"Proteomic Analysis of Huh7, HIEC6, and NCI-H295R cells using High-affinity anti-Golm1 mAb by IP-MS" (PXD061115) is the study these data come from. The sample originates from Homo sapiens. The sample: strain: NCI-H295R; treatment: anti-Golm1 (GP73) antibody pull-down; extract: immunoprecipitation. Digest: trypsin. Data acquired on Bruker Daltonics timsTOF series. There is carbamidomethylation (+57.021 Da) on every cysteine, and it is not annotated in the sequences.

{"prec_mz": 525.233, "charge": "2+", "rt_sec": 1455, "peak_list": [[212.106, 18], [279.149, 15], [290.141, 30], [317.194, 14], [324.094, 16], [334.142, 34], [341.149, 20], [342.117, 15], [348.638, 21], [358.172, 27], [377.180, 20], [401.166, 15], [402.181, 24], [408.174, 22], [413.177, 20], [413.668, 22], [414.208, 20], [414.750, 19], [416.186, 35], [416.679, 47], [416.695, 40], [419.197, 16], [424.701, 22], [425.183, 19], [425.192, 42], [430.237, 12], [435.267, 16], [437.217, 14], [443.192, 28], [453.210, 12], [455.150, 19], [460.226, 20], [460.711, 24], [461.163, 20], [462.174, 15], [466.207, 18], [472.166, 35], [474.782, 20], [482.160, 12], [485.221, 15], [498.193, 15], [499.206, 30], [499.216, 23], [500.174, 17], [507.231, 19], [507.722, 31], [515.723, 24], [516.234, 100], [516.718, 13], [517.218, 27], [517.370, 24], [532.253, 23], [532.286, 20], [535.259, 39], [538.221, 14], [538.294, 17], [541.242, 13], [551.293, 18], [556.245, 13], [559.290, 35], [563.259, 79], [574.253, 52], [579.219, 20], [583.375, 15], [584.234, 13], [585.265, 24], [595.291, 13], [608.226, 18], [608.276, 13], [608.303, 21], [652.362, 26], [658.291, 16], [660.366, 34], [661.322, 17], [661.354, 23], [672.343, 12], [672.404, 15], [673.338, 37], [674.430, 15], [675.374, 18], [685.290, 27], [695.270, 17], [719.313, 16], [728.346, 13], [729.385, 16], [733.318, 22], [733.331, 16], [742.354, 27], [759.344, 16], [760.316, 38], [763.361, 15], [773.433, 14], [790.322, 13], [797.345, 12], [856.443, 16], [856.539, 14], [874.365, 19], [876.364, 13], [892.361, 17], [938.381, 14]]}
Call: no peptide assigned